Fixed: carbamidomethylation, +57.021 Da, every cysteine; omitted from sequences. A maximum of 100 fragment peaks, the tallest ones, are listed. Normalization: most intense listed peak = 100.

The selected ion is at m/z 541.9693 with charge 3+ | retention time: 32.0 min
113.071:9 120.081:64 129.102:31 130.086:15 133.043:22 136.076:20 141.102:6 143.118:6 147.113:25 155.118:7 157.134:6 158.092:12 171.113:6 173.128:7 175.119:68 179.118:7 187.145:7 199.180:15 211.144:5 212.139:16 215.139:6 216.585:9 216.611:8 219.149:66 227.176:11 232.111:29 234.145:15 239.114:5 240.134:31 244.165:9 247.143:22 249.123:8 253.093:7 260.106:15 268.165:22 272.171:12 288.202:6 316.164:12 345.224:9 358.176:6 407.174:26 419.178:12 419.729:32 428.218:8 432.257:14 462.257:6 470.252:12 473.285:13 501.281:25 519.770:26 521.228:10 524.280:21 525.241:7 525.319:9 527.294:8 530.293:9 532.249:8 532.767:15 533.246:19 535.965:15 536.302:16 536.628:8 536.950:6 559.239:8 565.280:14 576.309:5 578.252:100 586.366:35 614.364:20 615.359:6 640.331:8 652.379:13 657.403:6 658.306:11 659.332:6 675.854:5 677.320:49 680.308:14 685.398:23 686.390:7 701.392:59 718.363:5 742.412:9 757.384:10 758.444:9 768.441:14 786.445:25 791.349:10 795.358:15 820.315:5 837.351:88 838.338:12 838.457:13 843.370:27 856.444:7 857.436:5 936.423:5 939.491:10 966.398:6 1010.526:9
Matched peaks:
y1-NH3	158.092
y1	175.119
y3	345.224
y7 2+	419.729
b9 2+	462.257
y8 2+	470.252
y4	473.285
b5	501.281
b10 2+	519.770
p-H2O 3+	535.965
p-H2O 3+ isotope	536.302
b11 2+	576.309
y5	586.366
b6	614.364
b12 2+	640.331
a7	657.403
b13 2+	675.854
b7	685.398
y6	701.392
b8-H2O	768.441
b8	786.445
y7	838.457
y8	939.491
y9	1010.526
Call: RTAATIATHDLQAVR, probability 0.99
Formula: C68H118N24O22; Matched intensity: 28%; Cleavages seen: 10 of 14; Organism: Mus musculus; Precursor neutral mass: 1622.886 Da; Residues the ladder does not order: R1-T5

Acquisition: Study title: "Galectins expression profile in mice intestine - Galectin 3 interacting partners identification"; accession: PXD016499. Species of origin: Mus musculus. Sample details: strain: C57BL/6; material: jejunum enterocytes. The proteins had been digested by trypsin. Acquired with HCD fragmentation.